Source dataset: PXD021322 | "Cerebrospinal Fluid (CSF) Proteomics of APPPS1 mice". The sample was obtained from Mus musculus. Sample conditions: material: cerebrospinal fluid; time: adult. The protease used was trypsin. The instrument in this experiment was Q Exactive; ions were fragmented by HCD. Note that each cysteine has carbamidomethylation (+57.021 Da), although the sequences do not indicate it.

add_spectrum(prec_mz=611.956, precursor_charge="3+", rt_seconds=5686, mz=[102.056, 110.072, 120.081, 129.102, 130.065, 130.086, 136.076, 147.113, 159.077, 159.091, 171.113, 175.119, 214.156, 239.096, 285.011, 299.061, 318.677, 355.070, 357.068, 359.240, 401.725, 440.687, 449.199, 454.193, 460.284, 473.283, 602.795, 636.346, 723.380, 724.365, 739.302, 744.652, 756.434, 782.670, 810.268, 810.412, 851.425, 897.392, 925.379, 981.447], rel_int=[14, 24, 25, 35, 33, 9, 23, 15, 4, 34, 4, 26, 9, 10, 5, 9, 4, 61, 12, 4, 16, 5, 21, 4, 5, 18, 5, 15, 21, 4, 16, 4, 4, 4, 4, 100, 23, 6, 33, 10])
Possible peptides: {"GSVDHENWVSSYNALR": "99%"}
Molecular formula: C79H116N24O27
Theoretical neutral mass: 1832.8442 Da
Matched intensity: 50%
Bonds covered: 8 of 15
From protein: Soluble calcium-activated nucleotidase 1 (Cant1, Q8VCF1)
Protein positions: 257-272
Species: Mus musculus
Annotation:
102.056  immonium E
110.072  immonium H
136.076  immonium Y
159.091  immonium W
175.119  y1
318.677  y5++
359.240  y3
454.193  b8-H2O++
473.283  y4
636.346  y5
723.380  y6
739.302  b7
810.412  y7
897.392  a8
925.379  b8